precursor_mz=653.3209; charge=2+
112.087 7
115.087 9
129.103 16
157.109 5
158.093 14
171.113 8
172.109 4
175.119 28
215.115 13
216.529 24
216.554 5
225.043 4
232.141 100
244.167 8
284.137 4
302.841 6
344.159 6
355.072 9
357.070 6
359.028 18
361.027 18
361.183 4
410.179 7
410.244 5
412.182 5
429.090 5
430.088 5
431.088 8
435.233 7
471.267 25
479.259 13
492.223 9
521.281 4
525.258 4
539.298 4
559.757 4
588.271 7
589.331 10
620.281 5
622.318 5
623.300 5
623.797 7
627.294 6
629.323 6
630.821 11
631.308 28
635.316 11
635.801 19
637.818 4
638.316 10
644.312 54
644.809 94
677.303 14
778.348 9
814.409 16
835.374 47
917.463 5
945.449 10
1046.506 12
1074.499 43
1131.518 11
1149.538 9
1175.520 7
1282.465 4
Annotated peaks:
175.119	y_1 +R
232.141	y_2 +G
361.183	y_3 +E
492.223	y_4 +M
620.281	y_5 +Q
677.303	y_6 +G
778.348	y_7 +T
835.374	y_8 +G
171.113	b_2 +LG
471.267	b_5 +SGR
814.409	b_9
945.449	b_10 +M
1074.499	b_11 +E
1131.518	b_12 +G
157.109	y_1-H2O
158.093	y_1-NH3
215.115	y_2-NH3
344.159	y_3-NH3
559.757	y_11-NH3(2+)
1175.520	y_12-NH3
917.463	a_10
1046.506	a_11
644.312	p-H2O(2+)
644.809	p-NH3(2+)
112.087	imm R-NH3
Candidate sequences:
  LGSGRGTGQMEGR - 0.99
Modified residues: none; Intensity explained: 62%; Bonds covered: 9 of 12; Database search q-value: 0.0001; Organism: Mus musculus

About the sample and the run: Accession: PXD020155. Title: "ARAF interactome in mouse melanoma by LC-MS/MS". The biological source of the sample is Mus musculus. The study asks which proteins bind ARAF in NRAS-mutated mouse melanoma cells. Endogenous ARAF was immunoprecipitated from ARAF-only cells (BRAF and CRAF double knockout, 5 replicates) and from control cells with shRNA knockdown of ARAF (4 replicates). The immune complexes were compared by label-free quantitative LC-MS/MS. The sample: strain: NRAS-mutated mouse melanoma cells; material: cultured melanoma cells; medium: HAM F-12 with 10% fetal bovine serum; extract: anti-ARAF immunoprecipitation, on-bead tryptic digest. Protease used: trypsin. Recorded with HCD fragmentation (instrument: Q Exactive HF-X).